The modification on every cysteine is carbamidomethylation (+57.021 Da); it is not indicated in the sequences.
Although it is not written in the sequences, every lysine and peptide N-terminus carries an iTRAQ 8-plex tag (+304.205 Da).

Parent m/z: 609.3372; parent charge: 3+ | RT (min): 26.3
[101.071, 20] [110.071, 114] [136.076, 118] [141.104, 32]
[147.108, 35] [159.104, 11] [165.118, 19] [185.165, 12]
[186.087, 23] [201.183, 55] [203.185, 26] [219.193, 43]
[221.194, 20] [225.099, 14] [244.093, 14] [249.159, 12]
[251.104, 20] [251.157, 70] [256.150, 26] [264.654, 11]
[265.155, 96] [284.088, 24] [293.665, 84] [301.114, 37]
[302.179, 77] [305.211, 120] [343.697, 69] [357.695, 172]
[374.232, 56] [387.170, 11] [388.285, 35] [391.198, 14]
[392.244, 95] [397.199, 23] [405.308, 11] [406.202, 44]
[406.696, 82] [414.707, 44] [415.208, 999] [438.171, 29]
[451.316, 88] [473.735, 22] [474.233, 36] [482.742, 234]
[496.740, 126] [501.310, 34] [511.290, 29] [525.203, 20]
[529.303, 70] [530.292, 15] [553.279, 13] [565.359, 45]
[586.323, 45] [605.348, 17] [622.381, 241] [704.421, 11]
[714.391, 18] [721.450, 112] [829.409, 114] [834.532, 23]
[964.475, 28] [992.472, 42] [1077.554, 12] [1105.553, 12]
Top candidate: SHGQDYLVGNK
Reliability: 0.99
Formula: C66[13C]14H128N22[15N]2O24
Mass error: -2.5 ppm
Bond coverage: 10 of 10
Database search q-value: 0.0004
Precursor neutral mass: 1824.990 Da
Residues whose order the peaks leave open: none
Interpreted peaks:
- 415.208: b5++
- 622.381: y3
- 357.695: b4++
- 496.740: b6++
- 305.211: cleaved tag
- 136.076: Y immonium
- 829.409: b5
- 110.071: H immonium
- 721.450: y4
- 265.155: b2++
- 392.244: b1
- 451.316: y1
- 293.665: b3++
- 406.696: b5-NH3++
- 529.303: b2
- 586.323: b3
- 565.359: y2
- 406.202: b5-H2O++
- 992.472: b6
- 301.114: int. GQD
- 501.310: a2
- 438.171: int. HGQD
- 511.290: b2-H2O
- 964.475: a6
- 256.150: b2-H2O++
- 186.087: int. GQ
- 834.532: y5
- 101.071: Q immonium
- 244.093: int. QD
- 553.279: b7++
- 1077.554: a7
- 1105.553: b7
- 704.421: y4-NH3

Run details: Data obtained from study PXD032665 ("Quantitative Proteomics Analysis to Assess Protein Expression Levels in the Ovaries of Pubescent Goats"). Derived from Capra hircus. The study compares ovarian protein abundance between prepubertal and pubertal goats of an indigenous breed to find proteins linked to puberty onset. Left ovaries from three prepubertal and three pubertal goats were labelled with iTRAQ, pooled and analysed together by LC-MS/MS. Conditions of this sample: strain: Anhui white goat; material: ovary; itraq mix: prepubertal and pubertal ovaries. For digestion, trypsin was used. The mass spectrometer used for acquisition was Q Exactive HF.